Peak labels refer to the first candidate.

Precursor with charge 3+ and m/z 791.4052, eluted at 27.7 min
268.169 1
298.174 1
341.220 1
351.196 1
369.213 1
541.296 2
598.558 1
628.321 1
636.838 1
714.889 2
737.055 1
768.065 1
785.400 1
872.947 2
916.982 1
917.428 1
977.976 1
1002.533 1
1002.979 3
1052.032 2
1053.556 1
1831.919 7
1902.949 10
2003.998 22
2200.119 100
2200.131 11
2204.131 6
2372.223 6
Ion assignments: 298.174 TPV internal, 341.220 a4, 351.196 b4-18, 369.213 b4, 541.296 b6, 628.321 b7, 636.838 y11^2+, 714.889 y12^2+, 785.400 precursor-18^3+, 872.947 y15^2+, 1052.032 y19^2+, 1831.919 y16, 1902.949 y17, 2003.998 y18, 2200.119 y20
ID: ATPVTASGC(cam)VRPVENTNC(cam)LVVK, 90%
Mods: carbamidomethylation on C9 and carbamidomethylation on C18 | Elemental formula: C99H170N30O33S2 | Calculated monoisotopic mass: 2371.1988 Da | Precursor mass error: -2.1 ppm | Backbone bonds with an ion: 8 of 21 | Protein's organism: Caulobacter vibrioides | Neutral mass: 2371.194 Da | Specificity: one end was not made by the enzyme | Order not fixed by the main ion series: A1-T2, G8-V10, P12-K22

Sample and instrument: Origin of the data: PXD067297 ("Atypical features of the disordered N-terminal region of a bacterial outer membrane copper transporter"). Sample organism: Caulobacter vibrioides NA1000. Sample conditions: strain: NA1000; medium: PYE. Digest: trypsin. Analysis was carried out on timsTOF Pro.